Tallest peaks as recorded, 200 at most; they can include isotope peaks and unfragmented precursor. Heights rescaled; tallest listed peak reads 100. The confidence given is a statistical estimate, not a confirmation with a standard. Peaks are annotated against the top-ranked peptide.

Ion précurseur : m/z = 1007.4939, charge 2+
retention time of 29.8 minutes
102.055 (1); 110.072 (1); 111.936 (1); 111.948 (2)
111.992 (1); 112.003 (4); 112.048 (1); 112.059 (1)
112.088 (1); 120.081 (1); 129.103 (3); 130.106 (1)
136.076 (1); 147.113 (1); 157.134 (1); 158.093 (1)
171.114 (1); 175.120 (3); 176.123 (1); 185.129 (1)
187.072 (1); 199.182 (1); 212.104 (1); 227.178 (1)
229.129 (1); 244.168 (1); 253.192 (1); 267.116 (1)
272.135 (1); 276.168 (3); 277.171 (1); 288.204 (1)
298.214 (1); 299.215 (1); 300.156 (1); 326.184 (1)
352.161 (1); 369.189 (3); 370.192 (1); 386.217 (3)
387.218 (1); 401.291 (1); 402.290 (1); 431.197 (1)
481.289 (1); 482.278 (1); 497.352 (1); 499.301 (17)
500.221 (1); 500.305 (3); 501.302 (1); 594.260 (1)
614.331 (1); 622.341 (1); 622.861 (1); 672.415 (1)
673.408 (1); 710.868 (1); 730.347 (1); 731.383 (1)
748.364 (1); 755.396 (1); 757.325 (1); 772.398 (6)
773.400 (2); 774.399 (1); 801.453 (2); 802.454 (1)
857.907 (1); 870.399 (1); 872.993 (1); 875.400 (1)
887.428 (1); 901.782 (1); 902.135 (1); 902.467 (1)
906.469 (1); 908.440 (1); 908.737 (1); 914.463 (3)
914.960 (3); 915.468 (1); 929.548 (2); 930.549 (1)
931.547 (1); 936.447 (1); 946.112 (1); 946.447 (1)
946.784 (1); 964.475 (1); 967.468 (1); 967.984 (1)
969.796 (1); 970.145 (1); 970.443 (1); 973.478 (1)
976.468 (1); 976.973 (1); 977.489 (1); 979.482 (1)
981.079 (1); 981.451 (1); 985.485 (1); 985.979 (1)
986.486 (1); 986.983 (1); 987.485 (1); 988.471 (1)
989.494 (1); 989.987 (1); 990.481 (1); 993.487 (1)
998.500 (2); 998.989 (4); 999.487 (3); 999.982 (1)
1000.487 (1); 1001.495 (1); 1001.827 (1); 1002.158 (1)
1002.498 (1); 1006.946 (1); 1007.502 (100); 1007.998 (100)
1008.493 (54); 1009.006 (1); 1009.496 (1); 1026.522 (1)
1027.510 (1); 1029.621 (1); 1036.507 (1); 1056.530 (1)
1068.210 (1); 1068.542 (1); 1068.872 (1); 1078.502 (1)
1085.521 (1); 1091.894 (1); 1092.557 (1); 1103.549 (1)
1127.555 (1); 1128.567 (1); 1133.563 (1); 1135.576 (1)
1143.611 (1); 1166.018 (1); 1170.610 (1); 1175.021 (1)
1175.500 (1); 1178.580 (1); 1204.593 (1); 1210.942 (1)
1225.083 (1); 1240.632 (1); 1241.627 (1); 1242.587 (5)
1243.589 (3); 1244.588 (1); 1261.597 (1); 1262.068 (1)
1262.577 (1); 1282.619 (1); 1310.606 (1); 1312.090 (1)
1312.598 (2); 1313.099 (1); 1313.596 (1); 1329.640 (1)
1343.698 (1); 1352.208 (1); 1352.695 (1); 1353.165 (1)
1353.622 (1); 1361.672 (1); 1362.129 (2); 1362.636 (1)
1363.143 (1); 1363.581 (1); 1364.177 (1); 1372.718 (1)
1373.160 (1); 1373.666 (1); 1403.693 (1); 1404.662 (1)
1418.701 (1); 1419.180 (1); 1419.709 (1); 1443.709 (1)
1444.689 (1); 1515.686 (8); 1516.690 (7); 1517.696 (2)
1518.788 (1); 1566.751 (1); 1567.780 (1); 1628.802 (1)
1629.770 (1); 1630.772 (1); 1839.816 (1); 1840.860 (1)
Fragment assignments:
175.120 → y(1)+
386.217 → y(3)+
499.301 → y(4)+
614.331 → y(5)+
772.398 → y(7)+
887.428 → y(8)+
988.471 → y(9)+
710.868 → y(12)++
914.463 → y(15)++
187.072 → b(2)+
300.156 → b(3)+
431.197 → b(4)+
594.260 → b(5)+
757.325 → b(6)+
1026.522 → b(8)+
1127.555 → b(9)+
1242.587 → b(10)+
1515.686 → b(13)+
158.093 → y(1)-NH3+
272.135 → y(2)-NH3+
369.189 → y(3)-NH3+
481.289 → y(4)-H2O+
482.278 → y(4)-NH3+
1240.632 → y(11)-NH3+
1403.693 → y(12)-NH3+
1566.751 → y(13)-NH3+
998.989 → parent-NH3++
212.104 → int(PN)
102.055 → imm. E
112.088 → imm. R-NH3
136.076 → imm. Y
176.123 → y(1)+ iso1
370.192 → y(3)-NH3+ iso1
387.218 → y(3)+ iso1
500.305 → y(4)+ iso1
773.400 → y(7)+ iso1
774.399 → y(7)+ iso2
914.960 → y(15)++ iso1
915.468 → y(15)++ iso2
999.487 → parent-NH3++ iso1
999.982 → parent-NH3++ iso2
1000.487 → parent-NH3++ iso3
1128.567 → b(9)+ iso1
1241.627 → y(11)-NH3+ iso1
1243.589 → b(10)+ iso1
1244.588 → b(10)+ iso2
1516.690 → b(13)+ iso1
1517.696 → b(13)+ iso2
Proposed sequence: GELMYYLRTDGTDIPNR
Probability correct: 99%
Could also be: -
PTMs: none | Matched intensity: 21% | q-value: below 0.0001 | Taxon: Nitratidesulfovibrio vulgaris | Observed mass: 2012.973 Da | Stretches of unproven order: G1-E2, L7-R8, G11-T12, P15-N16

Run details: Species listed for the study: Nitratidesulfovibrio vulgaris str. Hildenborough and Methanococcus maripaludis S2. Conditions of this sample: material: whole cells; medium: CCMA medium, anaerobic, 37 °C; time: stationary phase. The proteins were cleaved with trypsin. Instrument = Orbitrap Exploris 480; fragmentation = HCD.